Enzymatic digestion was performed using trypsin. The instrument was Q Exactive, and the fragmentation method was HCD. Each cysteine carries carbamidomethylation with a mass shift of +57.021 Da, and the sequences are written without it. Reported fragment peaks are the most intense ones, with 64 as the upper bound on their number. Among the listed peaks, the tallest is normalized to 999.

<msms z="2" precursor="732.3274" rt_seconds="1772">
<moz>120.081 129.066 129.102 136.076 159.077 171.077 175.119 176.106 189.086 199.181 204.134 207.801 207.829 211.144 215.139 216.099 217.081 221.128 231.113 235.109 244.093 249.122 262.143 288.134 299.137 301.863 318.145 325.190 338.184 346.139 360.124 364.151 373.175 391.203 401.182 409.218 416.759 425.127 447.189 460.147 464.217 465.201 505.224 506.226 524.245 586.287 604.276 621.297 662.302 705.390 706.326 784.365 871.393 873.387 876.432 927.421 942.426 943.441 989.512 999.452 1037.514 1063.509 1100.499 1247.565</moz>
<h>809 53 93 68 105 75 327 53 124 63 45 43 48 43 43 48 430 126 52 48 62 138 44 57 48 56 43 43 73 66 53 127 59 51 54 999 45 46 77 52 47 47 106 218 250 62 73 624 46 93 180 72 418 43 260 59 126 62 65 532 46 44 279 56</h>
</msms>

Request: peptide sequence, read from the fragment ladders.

The neutral mass is 1462.640 Da for the 2+ precursor at m/z 732.3274.

The y series is read from the C-terminus and starts from water plus a proton (19.018):
y1 175.119: +156.101 = R
y2 338.184: +163.065 = Y
y3 409.218: +71.034 = A
y4 524.245: +115.027 = perhaps D
y5 621.297: +97.052 = P
y6 784.365: +163.068 = Y
y7 871.393: +87.028 = S
y8 942.426: +71.033 = A
y9 999.452: +57.026 = G
y10 1100.499: +101.047 = T
y11 1247.565: +147.066 = F
How far from the last y ion to MH+? 216.08 = perhaps D + T, or E + S (order unknown)

The b-ion series, read from the N-terminus, with a start of 1.007 (one proton):
b2 217.081: +216.074 = perhaps D + T, or E + S (order unknown)
b3 364.151: +147.070 = F
b4 465.201: +101.050 = T

Result: [216.074]FTGASYP[115.027]AYR, incomplete where a mass is shown.

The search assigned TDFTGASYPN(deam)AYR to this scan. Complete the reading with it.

216.074 = TD (calculated 216.075)
115.027 = N(deam) (calculated 115.027)
Its calculated mass is 1462.636 Da, and the precursor gives 1462.640.

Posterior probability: 0.99
Peak labels:
  175.119 y1
  338.184 y2
  409.218 y3
  524.245 y4
  621.297 y5
  784.365 y6
  871.393 y7
  942.426 y8
  999.452 y9
  1100.499 y10
  1247.565 y11
  217.081 b2
  364.151 b3
  465.201 b4
  604.276 y5-NH3
  346.139 b3-H2O
  447.189 b4-H2O
  189.086 a2
  129.066 internal GA
  159.077 internal TG
  216.099 internal GAS
  221.128 internal FT-CO
  231.113 internal FT-H2O
  235.109 internal AY
  249.122 internal FT
  120.081 Imm-F
  136.076 Imm-Y